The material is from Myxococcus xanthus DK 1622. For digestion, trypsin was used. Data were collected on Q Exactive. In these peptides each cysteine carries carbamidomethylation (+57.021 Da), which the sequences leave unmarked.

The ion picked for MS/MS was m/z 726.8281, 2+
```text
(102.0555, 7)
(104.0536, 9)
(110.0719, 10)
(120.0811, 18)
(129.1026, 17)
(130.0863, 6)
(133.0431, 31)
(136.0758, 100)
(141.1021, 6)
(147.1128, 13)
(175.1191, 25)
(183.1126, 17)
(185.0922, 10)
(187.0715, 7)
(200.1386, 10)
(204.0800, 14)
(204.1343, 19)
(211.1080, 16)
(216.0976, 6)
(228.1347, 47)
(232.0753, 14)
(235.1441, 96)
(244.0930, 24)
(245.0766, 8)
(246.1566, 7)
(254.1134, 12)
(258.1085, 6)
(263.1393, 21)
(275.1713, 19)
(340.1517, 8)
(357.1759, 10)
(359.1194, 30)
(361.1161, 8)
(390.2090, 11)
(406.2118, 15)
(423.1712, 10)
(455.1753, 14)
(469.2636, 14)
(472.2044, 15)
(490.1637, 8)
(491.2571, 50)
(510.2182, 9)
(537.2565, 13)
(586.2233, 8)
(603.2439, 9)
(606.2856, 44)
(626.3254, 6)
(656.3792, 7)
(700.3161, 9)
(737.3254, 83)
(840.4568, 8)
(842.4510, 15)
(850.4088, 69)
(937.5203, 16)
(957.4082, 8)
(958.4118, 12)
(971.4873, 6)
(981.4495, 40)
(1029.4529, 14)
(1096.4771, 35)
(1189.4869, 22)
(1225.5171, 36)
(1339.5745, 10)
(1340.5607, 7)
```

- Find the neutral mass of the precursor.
  It is 1451.642 Da, since (m/z − 1.00728) × 2 gives that value.

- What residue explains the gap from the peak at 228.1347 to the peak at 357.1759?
  gap=129.0412; residue=glutamate (E); residue mass=129.0426

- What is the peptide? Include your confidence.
  - INEDMLMDTGSAR (99%)

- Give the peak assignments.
  175.1191 → y1
246.1566 → y2
390.2090 → y4
491.2571 → y5
606.2856 → y6
737.3254 → y7
850.4088 → y8
981.4495 → y9
1096.4771 → y10
1225.5171 → y11
1339.5745 → y12
228.1347 → b2
357.1759 → b3
472.2044 → b4
603.2439 → b5
211.1080 → b2-NH3
340.1517 → b3-NH3
455.1753 → b4-NH3
586.2233 → b5-NH3
1189.4869 → b11-H2O
200.1386 → a2
216.0976 → int GSA
244.0930 → int NE
245.0766 → int ED
359.1194 → int NED
490.1637 → int NEDM
102.0555 → imm E
104.0536 → imm M
Probably co-isolated: YVCAEQYMMAGK, 2+, precursor 725.81. Ions: y1 147.1128, y2 204.1343, b2 263.1393, y3 275.1713, y4 406.2118, b3 423.1712, y5 537.2565, y6 700.3161